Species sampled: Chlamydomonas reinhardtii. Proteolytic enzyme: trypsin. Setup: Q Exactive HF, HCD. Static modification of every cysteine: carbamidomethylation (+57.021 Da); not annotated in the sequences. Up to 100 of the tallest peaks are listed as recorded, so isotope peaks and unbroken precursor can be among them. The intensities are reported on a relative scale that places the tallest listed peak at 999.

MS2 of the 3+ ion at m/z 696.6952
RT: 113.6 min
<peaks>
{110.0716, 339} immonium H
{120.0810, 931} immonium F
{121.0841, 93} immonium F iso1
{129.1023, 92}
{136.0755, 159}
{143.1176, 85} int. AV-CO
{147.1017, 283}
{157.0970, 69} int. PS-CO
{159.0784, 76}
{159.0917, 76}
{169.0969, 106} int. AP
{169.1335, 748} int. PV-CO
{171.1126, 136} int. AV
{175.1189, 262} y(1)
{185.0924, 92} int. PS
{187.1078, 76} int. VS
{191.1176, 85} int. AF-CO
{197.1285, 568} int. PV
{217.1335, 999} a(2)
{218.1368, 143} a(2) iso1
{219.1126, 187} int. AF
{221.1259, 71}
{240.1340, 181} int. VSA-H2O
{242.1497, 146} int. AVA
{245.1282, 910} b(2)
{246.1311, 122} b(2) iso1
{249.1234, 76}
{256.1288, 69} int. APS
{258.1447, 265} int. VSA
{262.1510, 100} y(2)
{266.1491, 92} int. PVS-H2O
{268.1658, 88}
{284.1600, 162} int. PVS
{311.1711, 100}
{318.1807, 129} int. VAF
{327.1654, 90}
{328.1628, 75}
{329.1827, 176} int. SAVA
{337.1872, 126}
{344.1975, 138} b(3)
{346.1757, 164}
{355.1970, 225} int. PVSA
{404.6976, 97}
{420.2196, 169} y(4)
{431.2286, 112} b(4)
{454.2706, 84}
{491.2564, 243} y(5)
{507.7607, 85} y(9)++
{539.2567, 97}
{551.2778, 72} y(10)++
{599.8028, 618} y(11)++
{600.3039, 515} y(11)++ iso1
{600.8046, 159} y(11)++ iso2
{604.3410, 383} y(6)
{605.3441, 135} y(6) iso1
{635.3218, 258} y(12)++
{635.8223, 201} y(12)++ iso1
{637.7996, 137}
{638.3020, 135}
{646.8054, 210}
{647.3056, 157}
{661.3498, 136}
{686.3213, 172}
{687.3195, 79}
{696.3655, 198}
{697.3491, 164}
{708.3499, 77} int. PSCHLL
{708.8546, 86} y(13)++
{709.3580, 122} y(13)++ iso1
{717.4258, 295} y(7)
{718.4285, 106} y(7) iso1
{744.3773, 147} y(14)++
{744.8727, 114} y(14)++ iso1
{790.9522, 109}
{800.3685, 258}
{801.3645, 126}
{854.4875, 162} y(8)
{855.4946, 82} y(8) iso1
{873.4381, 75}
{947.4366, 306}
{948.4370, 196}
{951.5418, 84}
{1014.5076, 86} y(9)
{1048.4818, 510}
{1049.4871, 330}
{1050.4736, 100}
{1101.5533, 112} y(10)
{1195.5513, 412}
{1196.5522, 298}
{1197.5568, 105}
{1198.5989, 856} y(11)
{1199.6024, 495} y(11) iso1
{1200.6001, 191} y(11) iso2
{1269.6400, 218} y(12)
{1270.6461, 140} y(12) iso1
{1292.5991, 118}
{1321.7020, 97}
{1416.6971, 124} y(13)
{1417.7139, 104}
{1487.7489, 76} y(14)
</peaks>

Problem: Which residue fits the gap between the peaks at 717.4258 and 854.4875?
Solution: The gap amounts to 137.0617; the matching residue is histidine (H) at residue mass 137.0589.

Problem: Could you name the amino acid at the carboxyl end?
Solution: R = arginine.

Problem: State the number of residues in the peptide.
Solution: A total of 20 residues.

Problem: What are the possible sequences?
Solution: FPVSAVAFAPSCHLLASASR
Estimated confidence: 0.99

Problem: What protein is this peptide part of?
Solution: EF-hand domain-containing protein (CHLRE_05g242200v5, A0A2K3DSF6), residues 576 to 595.

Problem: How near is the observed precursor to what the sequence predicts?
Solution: Error +0.7 ppm vs. calculated m/z 696.6947.

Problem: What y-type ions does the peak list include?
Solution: y1, y2, y4, y5, y6, y7, y8, y9, y10, y11, y12, y13 and y14.

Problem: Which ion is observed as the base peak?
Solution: Ion: a(2). m/z: 217.1335. Corresponds to the first 2 residues (FP), charge 1+, minus CO.